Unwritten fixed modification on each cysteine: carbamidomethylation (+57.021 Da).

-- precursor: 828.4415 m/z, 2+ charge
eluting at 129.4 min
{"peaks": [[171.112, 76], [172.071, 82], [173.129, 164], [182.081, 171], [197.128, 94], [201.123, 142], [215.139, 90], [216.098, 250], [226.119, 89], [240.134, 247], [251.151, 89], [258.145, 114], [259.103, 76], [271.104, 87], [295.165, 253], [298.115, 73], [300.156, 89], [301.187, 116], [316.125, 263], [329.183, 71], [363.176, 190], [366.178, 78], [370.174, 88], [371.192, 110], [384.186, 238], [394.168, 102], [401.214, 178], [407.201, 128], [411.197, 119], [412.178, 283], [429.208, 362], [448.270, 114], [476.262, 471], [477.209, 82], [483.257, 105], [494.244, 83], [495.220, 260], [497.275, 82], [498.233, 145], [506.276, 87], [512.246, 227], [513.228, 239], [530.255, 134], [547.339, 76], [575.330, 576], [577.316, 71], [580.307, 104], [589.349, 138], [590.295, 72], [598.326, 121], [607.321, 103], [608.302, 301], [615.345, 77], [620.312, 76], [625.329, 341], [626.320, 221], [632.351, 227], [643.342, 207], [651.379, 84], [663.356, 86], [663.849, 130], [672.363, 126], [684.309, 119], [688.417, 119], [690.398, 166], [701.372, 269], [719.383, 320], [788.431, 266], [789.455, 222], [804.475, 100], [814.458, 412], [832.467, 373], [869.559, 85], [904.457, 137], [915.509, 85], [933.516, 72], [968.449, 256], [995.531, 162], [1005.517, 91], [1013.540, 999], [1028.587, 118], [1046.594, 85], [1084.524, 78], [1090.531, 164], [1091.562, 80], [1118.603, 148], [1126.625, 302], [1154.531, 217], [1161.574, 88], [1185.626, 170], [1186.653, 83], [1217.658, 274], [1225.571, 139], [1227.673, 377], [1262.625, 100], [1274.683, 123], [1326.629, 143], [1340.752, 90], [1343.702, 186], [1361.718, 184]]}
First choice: GSGNLTLPQHLVGSIY
How sure: secure, 99%
Calculated mass: 1654.8679 Da
Error: +0.3 ppm
Backbone bonds with an ion: 11 of 15
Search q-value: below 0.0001
Protein match: Uncharacterized protein aq_1439 (aq_1439, O67428)
Protein's organism: Aquifex aeolicus
Neutral mass: 1654.868 Da
Assignments:
182.081,y1+
240.134,int(GSI-H2O)
258.145,int(GSI)
259.103,int(SGN)
295.165,y2+
298.115,b4-H2O+
316.125,b4+
363.176,int(PQH)
401.214,a5+
411.197,b5-H2O+
412.178,b5-NH3+
429.208,b5+
476.262,int(LPQH)
512.246,b6-H2O+
513.228,b6-NH3+
530.255,b6+
575.330,int(PQHLV)
615.345,a7+
625.329,b7-H2O+
626.320,b7-NH3+
632.351,int(PQHLVG)
643.342,b7+
672.363,b14-H2O++
719.383,y13-NH3++
788.431,y7+
995.531,y9-H2O+
1005.517,b10+
1013.540,y9+
1118.603,b11+
1126.625,y10+
1217.658,b12+
1227.673,y11+
1274.683,b13+
1340.752,y12+
1343.702,b14-H2O+
1361.718,b14+
Looks chimeric with: SAGLTAWGNIADGM[+15.9949]FK (2+), giving b3+ 216.098, b4+ 329.183, y9+ 968.449, y10+ 1154.531, y11+ 1225.571

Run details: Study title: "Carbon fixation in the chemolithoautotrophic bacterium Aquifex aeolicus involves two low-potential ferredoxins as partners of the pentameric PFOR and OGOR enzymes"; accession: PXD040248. Derived from Aquifex aeolicus. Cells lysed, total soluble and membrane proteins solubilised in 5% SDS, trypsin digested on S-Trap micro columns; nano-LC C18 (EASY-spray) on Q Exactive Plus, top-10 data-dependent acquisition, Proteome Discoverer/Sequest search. Conditions of this sample: strain: VF5; material: cells; medium: SME mineral medium with thiosulfate under H2/CO2; time: late exponential phase; extract: total protein extract (5% SDS), S-Trap digestion. Digestion was done with trypsin. Fragmentation used: HCD.